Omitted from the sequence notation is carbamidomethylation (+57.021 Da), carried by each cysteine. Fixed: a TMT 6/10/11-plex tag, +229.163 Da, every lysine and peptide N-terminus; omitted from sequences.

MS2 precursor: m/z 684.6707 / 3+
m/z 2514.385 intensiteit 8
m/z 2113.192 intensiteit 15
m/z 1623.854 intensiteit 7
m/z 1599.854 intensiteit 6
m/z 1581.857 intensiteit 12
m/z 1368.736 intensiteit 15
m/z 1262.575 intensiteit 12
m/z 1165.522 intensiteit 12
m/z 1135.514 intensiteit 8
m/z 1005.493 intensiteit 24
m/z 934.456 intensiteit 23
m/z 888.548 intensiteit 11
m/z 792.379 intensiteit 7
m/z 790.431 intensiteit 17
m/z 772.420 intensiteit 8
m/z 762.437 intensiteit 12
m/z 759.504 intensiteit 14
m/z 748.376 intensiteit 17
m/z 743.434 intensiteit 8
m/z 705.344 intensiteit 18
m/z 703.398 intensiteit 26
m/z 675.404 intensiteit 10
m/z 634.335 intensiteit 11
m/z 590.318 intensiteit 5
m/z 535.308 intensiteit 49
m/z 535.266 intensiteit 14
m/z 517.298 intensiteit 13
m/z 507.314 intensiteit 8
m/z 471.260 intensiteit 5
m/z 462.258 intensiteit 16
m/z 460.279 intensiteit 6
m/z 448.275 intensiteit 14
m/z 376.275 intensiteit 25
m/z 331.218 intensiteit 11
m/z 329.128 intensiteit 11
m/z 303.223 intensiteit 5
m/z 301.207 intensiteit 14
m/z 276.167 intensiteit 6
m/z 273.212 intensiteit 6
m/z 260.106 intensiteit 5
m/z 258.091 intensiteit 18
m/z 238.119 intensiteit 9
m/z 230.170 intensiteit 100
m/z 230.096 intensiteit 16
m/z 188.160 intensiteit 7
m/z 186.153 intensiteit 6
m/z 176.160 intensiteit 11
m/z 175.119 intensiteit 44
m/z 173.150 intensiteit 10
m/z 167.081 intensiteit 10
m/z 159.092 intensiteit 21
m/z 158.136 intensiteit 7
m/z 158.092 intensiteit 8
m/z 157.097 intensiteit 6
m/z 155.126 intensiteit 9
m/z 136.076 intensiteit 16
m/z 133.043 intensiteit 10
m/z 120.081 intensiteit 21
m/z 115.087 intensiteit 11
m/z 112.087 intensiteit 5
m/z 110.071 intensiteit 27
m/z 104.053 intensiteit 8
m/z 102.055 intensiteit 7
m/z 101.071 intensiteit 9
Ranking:
1. AFSPASPCAWNVCVTR, high
Mods: only the fixed ones; Precursor mass error: -0.8 ppm; Measured neutral mass: 2050.990 Da; Order not fixed by the main ion series: P4-A5, C13-V14
Interpreted peaks: {"immonium R-NH3": 112.087, "immonium F": 120.081, "immonium C(cam)": 133.043, "y1-NH3": 158.092, "immonium W": 159.092, "y1": 175.119, "internal-PC-CO": 230.096, "tag ion": 230.170, "internal-PC": 258.091, "internal-VC": 260.106, "a1": 273.212, "y2": 276.167, "b1": 301.207, "internal-PCA": 329.128, "b2": 448.275, "a3": 507.314, "b3-H2O": 517.298, "y4": 535.266, "b3": 535.308, "y5": 634.335, "a5": 675.404, "b5": 703.398, "y6": 748.376, "a6": 762.437, "b6-H2O": 772.420, "b6": 790.431, "y7": 934.456, "y8": 1005.493, "y9": 1165.522, "y10": 1262.575}

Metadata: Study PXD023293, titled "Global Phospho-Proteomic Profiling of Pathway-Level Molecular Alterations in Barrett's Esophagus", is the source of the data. The biological material was derived from Homo sapiens. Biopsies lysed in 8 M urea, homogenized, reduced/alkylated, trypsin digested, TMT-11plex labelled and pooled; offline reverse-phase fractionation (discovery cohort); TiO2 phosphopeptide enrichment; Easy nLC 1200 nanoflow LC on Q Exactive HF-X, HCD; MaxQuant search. The digestion used trypsin. Data were collected on Q Exactive HF-X. Peaks come from MaxQuant's processed lists, in which most multiply charged fragments are given as 1+.